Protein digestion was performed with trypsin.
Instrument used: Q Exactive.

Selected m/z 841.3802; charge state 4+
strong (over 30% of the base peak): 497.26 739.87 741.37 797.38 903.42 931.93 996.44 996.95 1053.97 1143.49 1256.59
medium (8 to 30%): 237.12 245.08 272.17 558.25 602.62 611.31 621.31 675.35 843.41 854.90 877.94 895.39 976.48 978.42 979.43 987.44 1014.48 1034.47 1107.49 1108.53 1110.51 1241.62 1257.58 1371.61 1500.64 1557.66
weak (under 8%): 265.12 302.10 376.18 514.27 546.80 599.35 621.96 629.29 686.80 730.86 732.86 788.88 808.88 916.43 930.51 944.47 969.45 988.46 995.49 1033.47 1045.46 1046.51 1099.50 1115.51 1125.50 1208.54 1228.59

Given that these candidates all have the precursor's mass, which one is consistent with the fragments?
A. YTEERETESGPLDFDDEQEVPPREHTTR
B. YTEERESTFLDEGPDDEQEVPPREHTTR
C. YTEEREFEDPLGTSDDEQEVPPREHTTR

B, namely YTEERESTFLDEGPDDEQEVPPREHTTR. The number of matched b and y ions is 11 for A, 22 for B and 11 for C.

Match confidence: almost certain
Peak labels: y4 514.27, y8++ 497.26, y9++ 546.80, y10++ 611.31, y11++ 675.35, y12++ 739.87, y13++ 797.38, y14++ 854.90, y15++ 903.42, y15+++ 602.62, y16++ 931.93, y18++ 1053.97, y19++ 1110.51, y26+++ 1033.47, b2 265.12, b7 895.39, b8 996.44, b9 1143.49, b10 1256.59, b11 1371.61, b12 1500.64, b13 1557.66, y8-NH3 976.48, y12-H2O++ 730.86, y13-NH3++ 788.88, y17-H2O++ 987.44, y18-NH3++ 1045.46, b8-H2O 978.42, b9-H2O 1125.50, a2 237.12, int. DE 245.08, int. DEG 302.10, int. FLD 376.18, int. PREHT 621.31